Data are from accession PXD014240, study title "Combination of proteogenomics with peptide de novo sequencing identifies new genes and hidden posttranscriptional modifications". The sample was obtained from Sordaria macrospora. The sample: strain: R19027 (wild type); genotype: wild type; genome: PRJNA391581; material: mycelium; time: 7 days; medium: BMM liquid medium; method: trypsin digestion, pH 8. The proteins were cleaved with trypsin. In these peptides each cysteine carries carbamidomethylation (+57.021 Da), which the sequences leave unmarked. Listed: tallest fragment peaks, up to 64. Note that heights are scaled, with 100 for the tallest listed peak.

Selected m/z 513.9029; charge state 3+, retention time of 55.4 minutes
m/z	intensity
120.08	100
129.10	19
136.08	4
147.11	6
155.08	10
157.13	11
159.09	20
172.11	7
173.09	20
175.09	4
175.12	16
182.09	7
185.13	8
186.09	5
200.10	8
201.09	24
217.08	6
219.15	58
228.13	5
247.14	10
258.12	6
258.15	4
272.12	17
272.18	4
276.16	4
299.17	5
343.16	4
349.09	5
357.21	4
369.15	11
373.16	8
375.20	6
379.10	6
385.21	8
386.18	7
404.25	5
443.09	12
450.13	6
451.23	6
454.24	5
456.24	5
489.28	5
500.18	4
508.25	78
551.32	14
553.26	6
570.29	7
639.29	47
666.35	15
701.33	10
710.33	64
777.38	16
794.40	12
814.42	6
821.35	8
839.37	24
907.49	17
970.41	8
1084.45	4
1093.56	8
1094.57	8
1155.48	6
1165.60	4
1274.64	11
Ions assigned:
- y1 +R, 175.12
- y3 +FE, 451.23
- y4 +G, 508.25
- y5 +M, 639.29
- y6 +A, 710.33
- y7 +E, 839.37
- y8 +M, 970.41
- y9 +N, 1084.45
- y10 +A, 1155.48
- b2 +AE, 201.09
- b3 +A, 272.12
- b4 +I, 385.21
- b5 +A, 456.24
- b6 +N, 570.29
- b7 +M, 701.33
- y7-H2O, 821.35
- b6-NH3, 553.26
- a2, 173.09
- a4, 357.21
- internal AI-CO, 157.13
- internal AI, 185.13
- internal AN, 186.09
- internal IAN, 299.17
- immonium F, 120.08
Sequences that fit:
- AEAIANMEAMGFER - 99%
Matched intensity: 56% | Bond coverage: 11 of 13 | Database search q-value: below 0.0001 | Protein match: UV excision repair protein RAD23 (SMACR_02013, A0A8S8ZUM0) | Stretches of unproven order: A1-E2, F12-E13